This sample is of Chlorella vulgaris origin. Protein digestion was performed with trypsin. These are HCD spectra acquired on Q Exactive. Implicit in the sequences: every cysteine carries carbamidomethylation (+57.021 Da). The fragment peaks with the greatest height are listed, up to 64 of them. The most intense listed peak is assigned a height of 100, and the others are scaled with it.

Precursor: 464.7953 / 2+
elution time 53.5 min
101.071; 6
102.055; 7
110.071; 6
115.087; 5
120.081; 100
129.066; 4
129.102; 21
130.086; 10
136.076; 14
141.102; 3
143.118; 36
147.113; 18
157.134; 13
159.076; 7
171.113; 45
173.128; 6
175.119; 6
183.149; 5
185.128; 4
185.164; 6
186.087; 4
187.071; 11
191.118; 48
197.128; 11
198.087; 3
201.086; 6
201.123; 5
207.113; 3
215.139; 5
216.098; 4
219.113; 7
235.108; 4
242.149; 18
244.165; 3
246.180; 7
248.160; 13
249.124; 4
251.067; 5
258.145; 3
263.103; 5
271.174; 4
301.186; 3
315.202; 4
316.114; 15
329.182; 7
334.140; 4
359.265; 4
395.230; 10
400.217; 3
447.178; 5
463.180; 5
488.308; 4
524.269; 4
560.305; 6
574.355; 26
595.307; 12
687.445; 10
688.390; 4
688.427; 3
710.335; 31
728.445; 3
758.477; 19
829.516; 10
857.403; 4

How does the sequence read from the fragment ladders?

From precursor m/z 464.7953 and charge 2+, the neutral mass comes to 927.576 Da.

In the y series, reading runs from the C-terminus and begins at water plus a proton (19.018):
y1 147.113: +128.095 = K
y2 246.180: +99.067 = V
y3 359.265: +113.085 = L/I
y 574.355: +215.090 = maybe N + T, or Q + S; order not shown
y 687.445: +113.090 = L/I
y 758.477: +71.032 = A
y 829.516: +71.039 = A
What is left from the last y ion to MH+: 99.07 = V

The b series goes from the N-terminus, and its starting value is a proton (1.007):
b2 171.113: +170.106 = maybe A + V, or G + L/I; order not shown
b3 242.149: +71.036 = A

What the steps support is VAAL[215.090]LVK; they leave the rest open. L is written for L/I.

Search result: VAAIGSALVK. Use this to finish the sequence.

The gap of 215.090 is GSA, calculated 215.091.
Calculated mass 927.575 Da; observed 927.576 Da.

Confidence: secure, 99%
Peak assignments:
  129.10 y1-18
  130.09 y1-17
  143.12 a2
  147.11 y1
  171.11 b2
  198.09 int GSA-18
  216.10 int GSA
  242.15 b3
  246.18 y2
  258.15 int IGS
  329.18 int AIGS
  359.27 y3
  574.36 y6
  687.45 y7
  758.48 y8
  829.52 y9
Apparently also in the isolation window: AFDAEFTK (2+), giving b2 219.11, y2 248.16, b3 334.14, y3 395.23, y4 524.27, y5 595.31, y6 710.34, y7 857.40